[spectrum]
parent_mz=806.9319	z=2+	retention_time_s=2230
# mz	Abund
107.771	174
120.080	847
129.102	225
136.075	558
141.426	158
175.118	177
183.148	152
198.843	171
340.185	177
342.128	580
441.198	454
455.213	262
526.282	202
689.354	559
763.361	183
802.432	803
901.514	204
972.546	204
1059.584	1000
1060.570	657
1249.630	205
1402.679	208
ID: LPEDVSAVIASDLQR (0.99)
Modified residues: none
Monoisotopic mass: 1611.8468 Da
Mass error: +1.5 ppm
Explained intensity: 56%
Species: Vibrio cholerae
Measured neutral mass: 1611.849 Da
Order not fixed by the main ion series: L1-E3, A10-Q14
What each peak is: 175.118 (y1), 689.354 (y6), 802.432 (y7), 901.514 (y8), 972.546 (y9), 1059.584 (y10), 340.185 (b3), 455.213 (b4), 183.148 (a2), 342.128 (int PED), 441.198 (int PEDV)

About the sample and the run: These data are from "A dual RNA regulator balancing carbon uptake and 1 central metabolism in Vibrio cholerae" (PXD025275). Source organism: Vibrio cholerae O1 biovar El Tor str. N16961. Recorded for this sample: material: cell lysate immunoprecipitate; genotype: wild type with SPA-tagged vcdP over-expression plasmid; treatment: anti-FLAG pull-down; medium: LB; time: mid-log phase. The protease here was trypsin. Spectra were recorded on Q Exactive Plus using HCD fragmentation.